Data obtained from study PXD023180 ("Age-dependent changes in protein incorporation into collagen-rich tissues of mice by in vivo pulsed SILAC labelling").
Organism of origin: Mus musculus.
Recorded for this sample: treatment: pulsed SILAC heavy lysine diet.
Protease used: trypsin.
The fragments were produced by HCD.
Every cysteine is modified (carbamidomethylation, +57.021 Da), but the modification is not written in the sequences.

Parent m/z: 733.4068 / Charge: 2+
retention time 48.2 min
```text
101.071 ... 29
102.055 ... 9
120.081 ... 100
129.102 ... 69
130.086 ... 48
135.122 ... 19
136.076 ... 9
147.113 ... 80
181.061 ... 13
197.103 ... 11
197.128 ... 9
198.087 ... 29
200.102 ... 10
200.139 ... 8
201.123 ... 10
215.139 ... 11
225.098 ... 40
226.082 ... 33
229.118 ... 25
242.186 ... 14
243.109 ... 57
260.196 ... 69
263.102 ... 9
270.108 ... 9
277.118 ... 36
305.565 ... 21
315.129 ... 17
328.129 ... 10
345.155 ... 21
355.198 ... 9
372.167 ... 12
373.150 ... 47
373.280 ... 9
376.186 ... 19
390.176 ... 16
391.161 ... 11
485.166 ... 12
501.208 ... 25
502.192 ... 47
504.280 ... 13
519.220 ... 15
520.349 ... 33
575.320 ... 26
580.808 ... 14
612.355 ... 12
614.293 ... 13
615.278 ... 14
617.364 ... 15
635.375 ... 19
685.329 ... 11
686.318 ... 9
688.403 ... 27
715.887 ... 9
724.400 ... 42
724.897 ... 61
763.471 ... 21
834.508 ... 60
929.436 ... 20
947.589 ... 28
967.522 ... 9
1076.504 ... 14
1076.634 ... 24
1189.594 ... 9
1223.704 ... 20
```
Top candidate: QNFEIAKDFIIK (0.99)
PTMs: none
Monoisotopic mass: 1464.7977 Da
Precursor error: +0.9 ppm
Share of listed intensity explained: 79%
Source protein: Collagen alpha-1(VI) chain (Col6a1, Q04857)
Location: 628-639
Observed mass: 1464.799 Da
Cleavage: one end was not made by the enzyme
Residues the ladder does not order: Q1-N2
Peaks accounted for:
immonium F	120.081
y1	147.113
y2	260.196
y1-H2O	129.102
prec-NH3^2	724.897
y7	834.508
b2	243.109
y1-NH3	130.086
b3-NH3	373.150
b4-NH3	502.192
prec-H2O^2	724.400
b2-H2O	225.098
internal FE	277.118
b2-NH3	226.082
y4	520.349
a1	101.071
y8	947.589
b4-H2O	501.208
y9	1076.634
y6	763.471
b8-NH3	929.436
y10	1223.704
y5	635.375
internal DFI	376.186
b3	390.176
b4	519.220
y5-H2O	617.364
b5-NH3	615.278
y2-H2O	242.186
b9-NH3	1076.504
internal KDFI	504.280
b5-H2O	614.293
b3-H2O	372.167
y10^2	612.355
b6-H2O	685.329
internal NFE	391.161
y3	373.280
immonium E	102.055
b10-NH3	1189.594
internal DF	263.102
b6-NH3	686.318
internal AK	200.139